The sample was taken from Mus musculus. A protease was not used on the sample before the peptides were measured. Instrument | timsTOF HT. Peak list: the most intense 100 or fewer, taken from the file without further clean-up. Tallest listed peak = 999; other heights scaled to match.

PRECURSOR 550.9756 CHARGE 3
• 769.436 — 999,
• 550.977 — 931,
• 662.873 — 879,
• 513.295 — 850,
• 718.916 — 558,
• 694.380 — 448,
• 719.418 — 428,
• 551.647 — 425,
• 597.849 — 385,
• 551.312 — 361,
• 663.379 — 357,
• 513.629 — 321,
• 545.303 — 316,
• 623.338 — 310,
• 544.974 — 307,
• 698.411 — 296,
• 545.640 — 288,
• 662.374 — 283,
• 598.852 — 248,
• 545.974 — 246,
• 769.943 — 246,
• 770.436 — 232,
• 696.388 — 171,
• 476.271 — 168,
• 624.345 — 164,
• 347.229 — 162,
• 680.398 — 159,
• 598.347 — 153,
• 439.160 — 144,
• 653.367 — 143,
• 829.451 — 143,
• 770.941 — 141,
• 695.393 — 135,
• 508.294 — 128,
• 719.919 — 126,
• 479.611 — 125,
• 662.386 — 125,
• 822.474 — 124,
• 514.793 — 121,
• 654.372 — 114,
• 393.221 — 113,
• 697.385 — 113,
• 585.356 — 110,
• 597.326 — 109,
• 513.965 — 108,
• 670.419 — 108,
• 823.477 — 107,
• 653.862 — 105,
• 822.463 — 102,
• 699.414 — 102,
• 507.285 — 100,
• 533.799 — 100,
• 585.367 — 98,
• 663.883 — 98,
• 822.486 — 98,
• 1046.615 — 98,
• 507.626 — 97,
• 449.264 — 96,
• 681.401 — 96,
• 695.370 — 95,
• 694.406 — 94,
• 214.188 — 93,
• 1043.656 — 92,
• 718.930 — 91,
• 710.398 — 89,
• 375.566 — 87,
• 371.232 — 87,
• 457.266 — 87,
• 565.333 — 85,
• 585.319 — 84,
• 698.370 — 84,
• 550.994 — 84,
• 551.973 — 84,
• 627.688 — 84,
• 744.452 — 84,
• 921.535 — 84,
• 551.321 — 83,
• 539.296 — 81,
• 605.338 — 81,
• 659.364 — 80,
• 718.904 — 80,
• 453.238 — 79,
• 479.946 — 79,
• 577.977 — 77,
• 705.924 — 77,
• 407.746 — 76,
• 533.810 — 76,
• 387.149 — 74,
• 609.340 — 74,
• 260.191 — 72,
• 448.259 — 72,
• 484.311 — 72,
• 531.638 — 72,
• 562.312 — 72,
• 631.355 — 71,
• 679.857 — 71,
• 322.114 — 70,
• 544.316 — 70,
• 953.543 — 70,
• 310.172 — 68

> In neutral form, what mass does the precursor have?
The calculation (m/z − 1.00728) × 3 returns 1649.905 Da.

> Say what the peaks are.
347.229 [y3], 476.271 [y4], 623.338 [y5], 694.380 [y6], 822.474 [y7], 533.799 [y9(2+)], 597.849 [y10(2+)], 662.374 [y11(2+)], 718.916 [y12(2+)], 479.611 [y12(3+)], 769.436 [y13(2+)], 513.295 [y13(3+)], 585.319 [b5], 698.411 [b6], 829.451 [b7], 514.793 [b9(2+)], 605.338 [y5-H2O], 653.367 [y11-H2O(2+)], 710.398 [y12-NH3(2+)], 310.172 [b3-H2O], 680.398 [b6-H2O], 544.974 [precursor-H2O(3+)], 550.977 [precursor(3+)], 371.232 [LEK internal], 484.311 [LEKL internal], 479.946 [y12(3+) 13C], 513.629 [y13(3+) 13C], 513.965 [y13(3+) 13C2], 545.303 [precursor-H2O(3+) 13C], 545.640 [precursor-H2O(3+) 13C2], 545.974 [precursor-H2O(3+) 13C3], 551.312 [precursor(3+) 13C], 551.647 [precursor(3+) 13C2], 598.347 [y10(2+) 13C], 624.345 [y5 13C], 681.401 [b6-H2O 13C], 699.414 [b6 13C], 719.418 [y12(2+) 13C], 719.919 [y12(2+) 13C2], 769.943 [y13(2+) 13C], 823.477 [y7 13C]

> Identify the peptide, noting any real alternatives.
[+42.0106]-ATLEKLMKAFESLK (confidence 99%)